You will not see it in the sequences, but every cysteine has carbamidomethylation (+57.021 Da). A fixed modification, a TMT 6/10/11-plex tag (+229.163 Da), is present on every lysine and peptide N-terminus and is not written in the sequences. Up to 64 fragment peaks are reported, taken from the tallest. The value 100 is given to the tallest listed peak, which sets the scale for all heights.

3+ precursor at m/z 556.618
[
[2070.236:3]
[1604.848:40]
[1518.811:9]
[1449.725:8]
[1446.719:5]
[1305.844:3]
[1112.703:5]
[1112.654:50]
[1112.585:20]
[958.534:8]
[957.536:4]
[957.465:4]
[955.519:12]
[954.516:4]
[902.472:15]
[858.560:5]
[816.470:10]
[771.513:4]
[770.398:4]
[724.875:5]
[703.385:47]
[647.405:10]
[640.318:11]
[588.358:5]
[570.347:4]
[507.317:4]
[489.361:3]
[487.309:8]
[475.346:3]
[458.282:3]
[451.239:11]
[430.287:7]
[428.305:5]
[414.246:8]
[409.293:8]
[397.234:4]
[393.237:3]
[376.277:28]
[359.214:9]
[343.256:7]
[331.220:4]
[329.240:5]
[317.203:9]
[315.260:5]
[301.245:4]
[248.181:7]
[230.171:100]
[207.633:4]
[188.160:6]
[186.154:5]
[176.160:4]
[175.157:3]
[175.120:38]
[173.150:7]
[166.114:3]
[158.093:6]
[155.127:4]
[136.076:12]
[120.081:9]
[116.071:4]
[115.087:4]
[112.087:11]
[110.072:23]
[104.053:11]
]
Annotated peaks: y1 +R at 175.120; y2 +R at 331.220; y2 2+ at 166.114; b1 +S at 317.203; b2 +L at 430.287; b3 +G at 487.309; b4 +T at 588.358; b5 +D at 703.385; b6 +L at 816.470; y1-NH3 at 158.093; b4-H2O at 570.347; immonium M at 104.053; immonium R-NH3 at 112.087; intact tag at 230.171
Matches:
#1 SLGTDLM[Oxidation]NEMRR, probability 80%
#2 SLGTDLMNEM[Oxidation]RR, probability 15%
The peaks do not settle the modification site.
Source protein: Integrin beta-1 (ITGB1, P05556)
Location: 164-175

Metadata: The specimen is from Homo sapiens. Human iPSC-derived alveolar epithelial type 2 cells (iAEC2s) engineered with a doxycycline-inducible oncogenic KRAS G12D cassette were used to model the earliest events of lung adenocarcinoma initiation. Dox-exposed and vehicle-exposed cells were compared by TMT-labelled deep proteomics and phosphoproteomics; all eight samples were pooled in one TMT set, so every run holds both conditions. Experimental condition: strain: iPSC line with NKX2-1 GFP and SFTPC tdTomato reporters; material: iPSC-derived alveolar epithelial type 2 cells; genotype: doxycycline-inducible KRAS G12D in AAVS1; extract: whole proteome; tmt mix: doxycycline vs vehicle. Digestion was done with trypsin. Instrument: Q Exactive HF-X. Charge deconvolution was applied to those fragments whose charge was readable.